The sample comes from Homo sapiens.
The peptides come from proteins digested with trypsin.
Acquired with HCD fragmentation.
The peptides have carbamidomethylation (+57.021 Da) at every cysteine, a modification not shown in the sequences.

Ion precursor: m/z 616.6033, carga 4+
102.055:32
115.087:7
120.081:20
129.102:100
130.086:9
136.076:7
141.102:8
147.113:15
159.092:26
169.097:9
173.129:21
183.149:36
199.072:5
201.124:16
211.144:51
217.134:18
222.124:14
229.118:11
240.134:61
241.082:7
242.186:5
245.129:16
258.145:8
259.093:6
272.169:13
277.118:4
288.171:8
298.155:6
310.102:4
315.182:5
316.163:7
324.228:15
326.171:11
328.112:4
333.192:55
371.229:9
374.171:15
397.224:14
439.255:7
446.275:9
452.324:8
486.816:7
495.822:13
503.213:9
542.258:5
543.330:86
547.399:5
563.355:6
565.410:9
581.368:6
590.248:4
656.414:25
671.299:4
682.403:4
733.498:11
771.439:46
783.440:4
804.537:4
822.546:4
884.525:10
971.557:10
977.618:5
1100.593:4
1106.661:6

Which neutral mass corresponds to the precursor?
From (m/z − 1.00728) × 4 we get 2462.384 Da.

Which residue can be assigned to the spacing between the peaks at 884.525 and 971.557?
The gap amounts to 87.032; the matching residue is serine (S) at residue mass 87.032.

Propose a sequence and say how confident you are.
EKPLIKLPAPFEESLDLPLWK
Estimated probability: 0.99

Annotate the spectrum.
129.102 (y1-H2O), 543.330 (y4), 240.134 (b2-H2O), 333.192 (y2), 211.144 (internal PL), 771.439 (y6), 183.149 (internal PL-CO), 102.055 (a1), 159.092 (immonium W), 656.414 (y5), 173.129 (internal SL-CO), 120.081 (immonium F), 217.134 (internal PF-CO), 201.124 (internal SL), 245.129 (internal PF), 374.171 (internal PFE), 324.228 (internal PLI), 147.113 (y1), 397.224 (internal PLW), 495.822 (b9 2+), 272.169 (y4 2+), 326.171 (internal DLP), 229.118 (internal LD), 971.557 (y8), 884.525 (y7), 565.410 (internal PLIKL), 130.086 (y1-NH3), 446.275 (y3), 169.097 (b3-H2O 2+), 503.213 (internal PFEE), 452.324 (internal KPLI), 258.145 (b2), 439.255 (internal LDLP), 316.163 (y2-NH3), 241.082 (internal EE-H2O), 486.816 (b9-H2O 2+), 581.368 (b5), 563.355 (b5-H2O), 259.093 (internal EE), 315.182 (y2-H2O), 242.186 (internal IK), 542.258 (internal PAPFE), 1100.593 (y9), 590.248 (internal PFEES), 682.403 (b12 2+), 277.118 (internal FE), 822.546 (b7), 804.537 (b7-H2O)

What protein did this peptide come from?
Protein mono-ADP-ribosyltransferase PARP14 (PARP14, Q460N5), residues 312 to 332.

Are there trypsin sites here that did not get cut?
No cut occurred after K6, so the count is 1.